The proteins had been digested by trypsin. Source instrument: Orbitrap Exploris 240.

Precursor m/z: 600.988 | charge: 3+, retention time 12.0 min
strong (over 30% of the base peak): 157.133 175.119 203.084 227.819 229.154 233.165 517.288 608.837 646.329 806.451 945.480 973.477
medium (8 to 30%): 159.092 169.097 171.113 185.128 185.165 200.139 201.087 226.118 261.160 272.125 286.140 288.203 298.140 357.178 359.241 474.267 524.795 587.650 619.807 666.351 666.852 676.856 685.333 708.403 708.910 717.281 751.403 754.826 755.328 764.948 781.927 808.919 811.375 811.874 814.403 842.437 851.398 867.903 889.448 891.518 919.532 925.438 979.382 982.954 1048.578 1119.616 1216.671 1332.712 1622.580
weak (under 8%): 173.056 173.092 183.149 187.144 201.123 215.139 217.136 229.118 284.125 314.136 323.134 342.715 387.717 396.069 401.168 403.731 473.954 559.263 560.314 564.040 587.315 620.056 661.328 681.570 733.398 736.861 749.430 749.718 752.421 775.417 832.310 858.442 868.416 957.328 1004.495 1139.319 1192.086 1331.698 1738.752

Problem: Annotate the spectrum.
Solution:
157.133,a2+
175.119,y1+
185.128,b2+
284.125,int DPA
286.140,int LDG
288.203,y2+
298.140,int PAE
357.178,b4+
359.241,y3+
401.168,int DGID
403.731,y7++
474.267,y4+
524.795,y9++
560.314,y10++
608.837,y11++
666.351,y12++
666.852,y12++ 13C
749.430,y6+
751.403,y14++
806.451,y7+
808.919,y15++
919.532,y8+
1048.578,y9+
1119.616,y10+
1216.671,y11+
1331.698,y12+
1332.712,y12+ 13C

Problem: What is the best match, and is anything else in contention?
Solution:
1. ALDGIDPAELGFKDALR (99%)

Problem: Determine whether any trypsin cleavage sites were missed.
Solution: Yes; the enzyme missed 1, after K13.

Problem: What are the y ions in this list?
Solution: y1, y2, y3, y4, y6, y7, y8, y9, y10, y11, y12, y14 and y15.